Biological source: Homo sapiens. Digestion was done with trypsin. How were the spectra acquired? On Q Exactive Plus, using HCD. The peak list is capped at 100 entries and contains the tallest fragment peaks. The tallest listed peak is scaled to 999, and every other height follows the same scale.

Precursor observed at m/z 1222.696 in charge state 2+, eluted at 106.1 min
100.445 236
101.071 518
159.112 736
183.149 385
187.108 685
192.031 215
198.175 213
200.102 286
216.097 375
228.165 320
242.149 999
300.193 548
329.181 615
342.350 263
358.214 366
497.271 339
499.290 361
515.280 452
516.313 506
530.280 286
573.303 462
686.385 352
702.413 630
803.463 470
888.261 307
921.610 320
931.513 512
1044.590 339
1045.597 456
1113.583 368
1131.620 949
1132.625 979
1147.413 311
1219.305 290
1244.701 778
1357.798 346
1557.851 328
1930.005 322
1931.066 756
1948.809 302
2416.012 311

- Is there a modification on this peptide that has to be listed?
  Nope.

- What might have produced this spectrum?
  - SVLQSPLFSQILSLQTSVQQLK [0.99]

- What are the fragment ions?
  101.071 = Imm-Q, 159.112 = a2, 187.108 = b2, 216.097 = internal QS, 242.149 = internal LQ, 300.193 = b3, 329.181 = internal LQS, 497.271 = b5-H2O, 499.290 = y4-NH3, 515.280 = b5, 516.313 = y4, 573.303 = internal PLFSQ, 686.385 = internal PLFSQI, 702.413 = y6, 803.463 = y7, 931.513 = y8, 1044.590 = y9, 1131.620 = y10, 1132.625 = y10 M+1, 1244.701 = y11, 1357.798 = y12